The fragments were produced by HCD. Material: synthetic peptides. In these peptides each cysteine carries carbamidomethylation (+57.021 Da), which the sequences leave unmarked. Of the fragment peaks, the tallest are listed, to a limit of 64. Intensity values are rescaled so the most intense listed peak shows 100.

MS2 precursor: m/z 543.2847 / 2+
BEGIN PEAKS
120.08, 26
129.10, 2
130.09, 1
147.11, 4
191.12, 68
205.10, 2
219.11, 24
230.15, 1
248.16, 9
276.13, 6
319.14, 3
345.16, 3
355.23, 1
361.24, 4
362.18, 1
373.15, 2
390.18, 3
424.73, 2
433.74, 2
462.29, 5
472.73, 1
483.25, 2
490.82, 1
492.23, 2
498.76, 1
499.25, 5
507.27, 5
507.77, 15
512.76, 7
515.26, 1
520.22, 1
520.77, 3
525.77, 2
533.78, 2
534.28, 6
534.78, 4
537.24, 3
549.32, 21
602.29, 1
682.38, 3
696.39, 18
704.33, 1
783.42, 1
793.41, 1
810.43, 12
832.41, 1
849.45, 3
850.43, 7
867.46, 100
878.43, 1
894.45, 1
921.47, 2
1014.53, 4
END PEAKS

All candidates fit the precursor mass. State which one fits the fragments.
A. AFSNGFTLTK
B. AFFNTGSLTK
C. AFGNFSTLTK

The answer is C.

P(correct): 0.99
Ion assignments: imm. F = 120.08; y1-H2O = 129.10; y1-NH3 = 130.09; y1 = 147.11; a2 = 191.12; internal FG = 205.10; b2 = 219.11; y2-H2O = 230.15; y2 = 248.16; b3 = 276.13; internal FGN = 319.14; y3 = 361.24; a4 = 362.18; b4-NH3 = 373.15; b4 = 390.18; y4 = 462.29; y9-H2O^2 = 498.76; y9-NH3^2 = 499.25; y9^2 = 507.77; b5-NH3 = 520.22; prec-H2O^2 = 534.28; prec-NH3^2 = 534.78; b5 = 537.24; y5 = 549.32; y6 = 696.39; y7-NH3 = 793.41; y7 = 810.43; y8-H2O = 849.45; y8-NH3 = 850.43; y8 = 867.46; y9 = 1014.53